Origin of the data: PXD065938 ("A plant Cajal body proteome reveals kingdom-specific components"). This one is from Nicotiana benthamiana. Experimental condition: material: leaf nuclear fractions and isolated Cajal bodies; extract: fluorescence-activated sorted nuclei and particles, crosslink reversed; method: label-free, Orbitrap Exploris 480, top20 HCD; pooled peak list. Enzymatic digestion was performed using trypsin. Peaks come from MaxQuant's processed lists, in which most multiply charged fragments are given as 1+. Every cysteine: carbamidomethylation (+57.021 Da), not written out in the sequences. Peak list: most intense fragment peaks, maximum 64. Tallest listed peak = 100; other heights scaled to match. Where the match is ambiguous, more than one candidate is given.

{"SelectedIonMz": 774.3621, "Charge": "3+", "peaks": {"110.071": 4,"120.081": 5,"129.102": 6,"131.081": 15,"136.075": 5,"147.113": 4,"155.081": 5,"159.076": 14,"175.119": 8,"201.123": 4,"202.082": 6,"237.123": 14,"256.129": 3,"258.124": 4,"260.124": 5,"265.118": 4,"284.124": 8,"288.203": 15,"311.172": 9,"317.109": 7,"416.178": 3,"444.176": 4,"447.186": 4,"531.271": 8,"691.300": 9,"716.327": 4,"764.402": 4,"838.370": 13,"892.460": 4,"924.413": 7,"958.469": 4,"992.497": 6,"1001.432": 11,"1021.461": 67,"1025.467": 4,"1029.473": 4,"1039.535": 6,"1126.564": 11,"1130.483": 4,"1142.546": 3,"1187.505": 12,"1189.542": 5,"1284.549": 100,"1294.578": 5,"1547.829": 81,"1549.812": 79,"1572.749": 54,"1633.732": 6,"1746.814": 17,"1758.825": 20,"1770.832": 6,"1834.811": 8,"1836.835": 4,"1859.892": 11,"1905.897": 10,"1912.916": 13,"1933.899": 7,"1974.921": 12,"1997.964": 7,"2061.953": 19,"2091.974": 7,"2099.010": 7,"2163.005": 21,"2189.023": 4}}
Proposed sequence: SATSDILTTHCIPSAM(ox)SEDLR, probability 99%
Mods: oxidation on M16
Formula: C94H157N27O37S2
Calculated monoisotopic mass: 2320.0675 Da
Cleavages seen: 12 of 20
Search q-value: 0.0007
Residues the ladder does not order: S1-A2, C11-I12, S14-D19
Fragment annotation: 1021.461 -> y9, 2163.005 -> y19, 2061.953 -> y18, 1746.814 -> y15, 131.081 -> a2, 288.203 -> y2, 159.076 -> b2, 1974.921 -> y17, 1859.892 -> y16, 175.119 -> y1, 1997.964 -> y18-CH4SO, 2099.010 -> y19-CH4SO, 924.413 -> y8, 1633.732 -> y14, 1294.578 -> y11, 260.124 -> b3, 258.124 -> y4-NH3 2+, 716.327 -> y12 2+, 444.176 -> b5-H2O, 110.071 -> imm(H), 256.129 -> internal PSA